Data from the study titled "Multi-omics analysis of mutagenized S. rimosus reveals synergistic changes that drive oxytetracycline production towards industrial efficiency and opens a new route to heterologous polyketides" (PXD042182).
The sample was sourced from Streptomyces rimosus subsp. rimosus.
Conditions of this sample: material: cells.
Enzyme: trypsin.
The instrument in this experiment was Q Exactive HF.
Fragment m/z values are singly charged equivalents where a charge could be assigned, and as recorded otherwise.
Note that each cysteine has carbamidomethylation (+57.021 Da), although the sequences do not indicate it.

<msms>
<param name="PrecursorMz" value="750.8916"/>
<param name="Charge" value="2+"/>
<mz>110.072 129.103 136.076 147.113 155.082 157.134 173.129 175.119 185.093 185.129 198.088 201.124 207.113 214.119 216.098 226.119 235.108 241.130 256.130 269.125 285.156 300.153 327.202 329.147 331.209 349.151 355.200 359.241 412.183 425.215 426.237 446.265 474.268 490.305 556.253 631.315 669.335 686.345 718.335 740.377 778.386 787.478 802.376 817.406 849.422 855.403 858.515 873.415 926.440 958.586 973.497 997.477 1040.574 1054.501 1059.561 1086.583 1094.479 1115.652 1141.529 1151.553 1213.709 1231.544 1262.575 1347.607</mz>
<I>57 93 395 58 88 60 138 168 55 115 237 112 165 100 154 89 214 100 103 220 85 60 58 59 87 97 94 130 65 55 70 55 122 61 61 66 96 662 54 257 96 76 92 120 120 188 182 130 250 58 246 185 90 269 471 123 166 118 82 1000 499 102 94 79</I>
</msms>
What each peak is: y1 +R at 175.119, y3 +GV at 331.209, y6 +GQD at 631.315, y7 +F at 778.386, y8 +A at 849.422, y8^2 at 425.215, y10 +PL at 1059.561, b2 +IA at 185.129, a2 at 157.134
Proposed sequence: IAAGEPLAFGQDGVR (probable)
Modifications: none | Elemental formula: C66H105N19O21 | Monoisotopic mass: 1499.7732 Da | Cleavages seen: 7 of 14 | From protein: biotin carboxylase (accA2, A0ABY3Z7D3) | Precursor neutral mass: 1499.769 Da | Residues the ladder does not order: I1-A2, A3-E5, P6-L7, G10-D12, G13-V14